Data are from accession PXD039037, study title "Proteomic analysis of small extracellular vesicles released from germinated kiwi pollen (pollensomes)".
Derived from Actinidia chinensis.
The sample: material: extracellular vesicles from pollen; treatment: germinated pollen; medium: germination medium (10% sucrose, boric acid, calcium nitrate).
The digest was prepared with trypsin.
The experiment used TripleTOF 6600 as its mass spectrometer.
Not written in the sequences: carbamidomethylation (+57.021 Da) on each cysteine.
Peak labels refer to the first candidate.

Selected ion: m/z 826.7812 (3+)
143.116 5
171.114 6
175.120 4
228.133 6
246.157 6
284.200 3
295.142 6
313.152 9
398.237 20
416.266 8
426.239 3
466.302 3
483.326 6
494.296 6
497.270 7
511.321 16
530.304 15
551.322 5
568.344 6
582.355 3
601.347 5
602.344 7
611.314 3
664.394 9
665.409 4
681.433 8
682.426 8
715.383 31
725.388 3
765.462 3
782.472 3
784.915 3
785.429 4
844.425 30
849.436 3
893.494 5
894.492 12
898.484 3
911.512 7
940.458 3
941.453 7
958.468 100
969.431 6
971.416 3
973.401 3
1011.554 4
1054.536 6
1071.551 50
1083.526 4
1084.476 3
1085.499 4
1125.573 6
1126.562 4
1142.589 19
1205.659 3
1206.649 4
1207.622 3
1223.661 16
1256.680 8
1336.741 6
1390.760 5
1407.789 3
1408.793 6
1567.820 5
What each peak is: a2 143.116, b2 171.114, y1 175.120, internal LN 228.133, y2 246.157, b3 284.200, internal PSQ-H2O 295.142, internal PSQ 313.152, b4 398.237, y4 416.266, a5 483.326, b5-NH3 494.296, internal PSQLA 497.270, b5 511.321, y5 530.304, b6-NH3 551.322, b6 568.344, y6 601.347, b7-NH3 664.394, b7 681.433, y7 715.383, b8-NH3 765.462, b8 782.472, y8 844.425, b9-H2O 893.494, b9-NH3 894.492, b9 911.512, y9-H2O 940.458, y9-NH3 941.453, y9 958.468, y10-NH3 1054.536, y10 1071.551, y11-NH3 1125.573, y11 1142.589, b12-H2O 1205.659, b12-NH3 1206.649, b12 1223.661, b13 1336.741, b14-NH3 1390.760, b14 1407.789, y15 1567.820
Candidates: {"AVLNIGITEPSQLAINENANGLAR": "99%"}
Calculated monoisotopic mass: 2477.3238 Da
Explained intensity: 84%
Backbone bonds with an ion: 19 of 23
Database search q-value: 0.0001
From protein: Fructose-bisphosphate aldolase (CEY00_Acc08433, A0A2R6R7U0)
Protein positions: 145-168